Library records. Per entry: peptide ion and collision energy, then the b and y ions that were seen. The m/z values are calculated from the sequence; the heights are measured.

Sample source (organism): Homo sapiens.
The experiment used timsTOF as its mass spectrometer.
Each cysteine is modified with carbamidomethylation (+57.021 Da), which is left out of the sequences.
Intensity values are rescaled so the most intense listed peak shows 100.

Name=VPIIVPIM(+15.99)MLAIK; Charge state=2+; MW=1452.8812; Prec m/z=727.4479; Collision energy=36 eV
peak	peak_mz	Relative	Ion
1	310.213	29	b3+
2	423.297	51	b4+
3	522.365	13	b5+
4	722.394	100	y6+
5	932.531	77	y8+
6	1031.599	40	y9+
7	1144.683	12	y10+
$$$$

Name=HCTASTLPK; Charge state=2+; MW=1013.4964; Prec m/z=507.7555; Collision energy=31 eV
peak	peak_mz	Relative	Ion
1	244.166	63	y2+
2	298.097	36	b2+
3	357.250	47	y3+
4	399.145	51	b3+
5	470.182	100	b4+
6	557.214	42	b5+
7	616.366	22	y6+
8	658.261	60	b6+
9	717.414	32	y7+
10	771.345	56	b7+
11	877.445	48	y8+
$$$$

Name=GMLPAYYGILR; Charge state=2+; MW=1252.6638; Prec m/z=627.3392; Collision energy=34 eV
peak	peak_mz	Relative	Ion
1	458.309	96	y4+
2	621.372	100	y5+
3	784.435	44	y6+
4	853.391	66	b8+
5	855.472	56	y7+
6	952.525	74	y8+
$$$$

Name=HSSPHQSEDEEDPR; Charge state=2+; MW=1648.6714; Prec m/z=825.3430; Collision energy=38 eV
peak	peak_mz	Relative	Ion
1	272.172	100	y2+
2	312.130	82	b3+
3	546.242	45	b5+
4	674.300	33	b6+
5	1005.402	64	b9+
6	1378.514	93	b12+
$$$$

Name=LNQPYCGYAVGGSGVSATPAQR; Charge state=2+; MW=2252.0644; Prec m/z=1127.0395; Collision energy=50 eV
peak	peak_mz	Relative	Ion
1	356.193	17	b3+
2	471.267	25	y4+
3	572.315	56	y5+
4	730.384	35	y7+
5	1030.528	100	y11+
6	1087.549	37	y12+
7	1166.530	41	b10+
$$$$

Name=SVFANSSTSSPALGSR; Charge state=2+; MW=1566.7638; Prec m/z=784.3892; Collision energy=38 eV
peak	peak_mz	Relative	Ion
1	334.176	61	b3+
2	405.213	61	b4+
3	432.257	62	y4+
4	519.256	63	b5+
5	600.346	82	y6+
6	687.378	72	y7+
7	774.410	83	y8+
8	875.458	100	y9+
9	962.490	90	y10+
10	1049.522	99	y11+
11	1163.565	66	y12+
12	1234.602	72	y13+
13	1381.671	46	y14+
$$$$